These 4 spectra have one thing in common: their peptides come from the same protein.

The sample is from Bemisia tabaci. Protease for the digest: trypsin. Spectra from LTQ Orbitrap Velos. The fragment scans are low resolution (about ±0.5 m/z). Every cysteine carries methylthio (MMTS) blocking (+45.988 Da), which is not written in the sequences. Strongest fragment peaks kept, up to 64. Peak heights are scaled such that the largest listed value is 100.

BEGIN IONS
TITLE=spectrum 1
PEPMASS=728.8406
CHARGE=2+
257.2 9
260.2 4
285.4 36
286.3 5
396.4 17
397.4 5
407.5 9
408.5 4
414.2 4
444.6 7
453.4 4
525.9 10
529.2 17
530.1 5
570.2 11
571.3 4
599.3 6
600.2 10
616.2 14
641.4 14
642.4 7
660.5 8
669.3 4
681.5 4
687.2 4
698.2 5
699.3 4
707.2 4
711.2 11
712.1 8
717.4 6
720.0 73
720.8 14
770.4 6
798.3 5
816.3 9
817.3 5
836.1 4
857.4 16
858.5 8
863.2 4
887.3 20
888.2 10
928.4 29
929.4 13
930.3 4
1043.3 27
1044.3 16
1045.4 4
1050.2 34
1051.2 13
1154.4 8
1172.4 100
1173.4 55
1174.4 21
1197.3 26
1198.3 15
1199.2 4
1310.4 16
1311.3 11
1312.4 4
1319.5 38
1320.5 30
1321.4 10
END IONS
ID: HFEDASEAYFIK 99%
Annotated peaks: 260.2: y2, 570.2: y4, 641.4: y5, 770.4: y6, 857.4: y7, 928.4: y8, 1043.3: y9, 1172.4: y10, 1319.5: y11, 285.4: b2, 414.2: b3, 529.2: b4, 600.2: b5, 687.2: b6, 816.3: b7, 887.3: b8, 1050.2: b9, 1197.3: b10, 1310.4: b11, 1154.4: y10-H2O, 669.3: b6-H2O, 798.3: b7-H2O, 720.0: precursor-H2O++, 530.1: b4 13C, 571.3: y4 13C, 642.4: y5 13C, 817.3: b7 13C, 858.5: y7 13C, 888.2: b8 13C, 929.4: y8 13C, 1044.3: y9 13C, 1051.2: b9 13C, 1173.4: y10 13C, 1198.3: b10 13C, 1311.3: b11 13C, 1320.5: y11 13C

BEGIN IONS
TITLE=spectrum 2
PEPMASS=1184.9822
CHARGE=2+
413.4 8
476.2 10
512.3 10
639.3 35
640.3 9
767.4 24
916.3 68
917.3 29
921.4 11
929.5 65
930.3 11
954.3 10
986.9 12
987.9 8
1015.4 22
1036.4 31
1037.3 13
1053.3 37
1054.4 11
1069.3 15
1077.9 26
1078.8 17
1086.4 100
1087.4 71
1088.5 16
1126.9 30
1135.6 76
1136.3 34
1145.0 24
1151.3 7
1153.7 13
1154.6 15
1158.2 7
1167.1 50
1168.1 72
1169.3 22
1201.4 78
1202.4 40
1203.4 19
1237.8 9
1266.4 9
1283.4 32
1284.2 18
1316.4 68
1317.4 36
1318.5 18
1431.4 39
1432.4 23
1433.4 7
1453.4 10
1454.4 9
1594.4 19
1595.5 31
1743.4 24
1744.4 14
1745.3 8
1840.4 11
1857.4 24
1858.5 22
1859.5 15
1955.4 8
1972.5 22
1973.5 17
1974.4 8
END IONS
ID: VPTVDNCYDDDAVCKYEATR 99%
Annotated peaks: 476.2: y4, 639.3: y5, 767.4: y6, 916.3: y7, 1015.4: y8, 1086.4: y9, 1201.4: y10, 1316.4: y11, 1431.4: y12, 1594.4: y13, 1743.4: y14, 1857.4: y15, 929.5: y15++, 1972.5: y16, 986.9: y16++, 1135.6: y19++, 512.3: b5, 1053.3: b9, 1168.1: b10, 1283.4: b11, 1453.4: b13, 1069.3: y9-NH3, 1955.4: y16-NH3, 1077.9: y18-H2O++, 921.4: b8-NH3, 1151.3: b10-NH3, 1266.4: b11-NH3, 1036.4: y17++ or b9-NH3, 640.3: y5 13C, 917.3: y7 13C, 1054.4: b9 13C, 1087.4: y9 13C, 1169.3: b10 13C, 1202.4: y10 13C, 1284.2: b11 13C, 1317.4: y11 13C, 1432.4: y12 13C, 1454.4: b13 13C, 1744.4: y14 13C, 1858.5: y15 13C, 1973.5: y16 13C

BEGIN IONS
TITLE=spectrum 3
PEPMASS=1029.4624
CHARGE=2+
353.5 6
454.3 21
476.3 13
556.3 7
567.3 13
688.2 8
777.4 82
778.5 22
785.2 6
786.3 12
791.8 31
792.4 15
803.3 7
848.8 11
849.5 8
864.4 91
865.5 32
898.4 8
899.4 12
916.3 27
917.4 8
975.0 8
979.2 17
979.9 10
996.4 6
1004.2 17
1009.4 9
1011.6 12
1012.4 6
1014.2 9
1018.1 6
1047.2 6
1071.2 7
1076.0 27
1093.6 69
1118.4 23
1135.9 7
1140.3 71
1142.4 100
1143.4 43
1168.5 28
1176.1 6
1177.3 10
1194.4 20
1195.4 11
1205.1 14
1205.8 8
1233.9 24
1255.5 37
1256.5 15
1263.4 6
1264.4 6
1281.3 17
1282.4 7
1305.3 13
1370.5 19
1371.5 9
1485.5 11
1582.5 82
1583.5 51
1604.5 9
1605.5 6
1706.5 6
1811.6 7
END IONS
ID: VFDNPDDLDYSPLLTGCK 99%
Annotated peaks: 454.3: y4, 567.3: y5, 777.4: y7, 864.4: y8, 1142.4: y10, 1255.5: y11, 1370.5: y12, 1485.5: y13, 1582.5: y14, 791.8: y14++, 848.8: y15++, 1811.6: y16, 979.9: y17++, 476.3: b4, 688.2: b6, 803.3: b7, 916.3: b8, 1194.4: b10, 1281.3: b11, 1604.5: b14, 1009.4: y9-H2O, 556.3: b5-NH3, 785.2: b7-H2O, 786.3: b7-NH3, 898.4: b8-H2O, 899.4: b8-NH3, 1014.2: b9-NH3, 1177.3: b10-NH3, 1263.4: b11-H2O, 778.5: y7 13C, 865.5: y8 13C, 917.4: b8 13C, 1143.4: y10 13C, 1195.4: b10 13C, 1256.5: y11 13C, 1282.4: b11 13C, 1371.5: y12 13C, 1583.5: y14 13C, 1605.5: b14 13C

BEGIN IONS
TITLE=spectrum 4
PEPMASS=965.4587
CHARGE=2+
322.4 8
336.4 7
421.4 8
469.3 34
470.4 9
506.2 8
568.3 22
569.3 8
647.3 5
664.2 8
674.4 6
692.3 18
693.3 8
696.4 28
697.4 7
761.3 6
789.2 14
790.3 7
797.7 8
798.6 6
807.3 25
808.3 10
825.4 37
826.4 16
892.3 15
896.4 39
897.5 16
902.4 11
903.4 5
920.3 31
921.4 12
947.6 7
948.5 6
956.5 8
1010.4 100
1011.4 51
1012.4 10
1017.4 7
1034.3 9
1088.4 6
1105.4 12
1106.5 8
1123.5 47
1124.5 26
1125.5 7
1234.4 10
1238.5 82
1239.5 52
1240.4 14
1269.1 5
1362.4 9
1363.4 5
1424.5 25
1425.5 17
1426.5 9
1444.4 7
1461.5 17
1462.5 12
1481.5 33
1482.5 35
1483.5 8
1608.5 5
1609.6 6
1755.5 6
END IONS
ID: YGDLGWDINAEQVFFR 99%
Annotated peaks: 322.4: y2, 469.3: y3, 568.3: y4, 696.4: y5, 825.4: y6, 896.4: y7, 1010.4: y8, 1123.5: y9, 1238.5: y10, 1424.5: y11, 1481.5: y12, 797.7: y13++, 506.2: b5, 692.3: b6, 807.3: b7, 920.3: b8, 1034.3: b9, 1105.4: b10, 1234.4: b11, 1362.4: b12, 1461.5: b13, 1608.5: b14, 1755.5: b15, 674.4: b6-H2O, 789.2: b7-H2O, 902.4: b8-H2O, 1017.4: b9-NH3, 1088.4: b10-NH3, 1444.4: b13-NH3, 664.2: a6, 892.3: a8, 956.5: precursor-H2O++, 470.4: y3 13C, 569.3: y4 13C, 693.3: b6 13C, 697.4: y5 13C, 790.3: b7-H2O 13C, 808.3: b7 13C, 826.4: y6 13C, 897.5: y7 13C, 903.4: b8-H2O 13C, 921.4: b8 13C, 1011.4: y8 13C, 1124.5: y9 13C, 1239.5: y10 13C, 1363.4: b12 13C, 1425.5: y11 13C, 1462.5: b13 13C, 1482.5: y12 13C, 1609.6: b14 13C

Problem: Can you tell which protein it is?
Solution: NADH dehydrogenase [ubiquinone] 1 beta subcomplex subunit 10 (BEMITA_LOCUS7303, A0A9P0ABR3).

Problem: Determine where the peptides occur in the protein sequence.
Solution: VFDNPDDLDYSPLLTGCK (2-19), VPTVDNCYDDDAVCKYEATR (51-70), HFEDASEAYFIK (112-123), YGDLGWDINAEQVFFR (124-139).

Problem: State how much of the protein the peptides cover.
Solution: Coverage 36% (66/182 residues).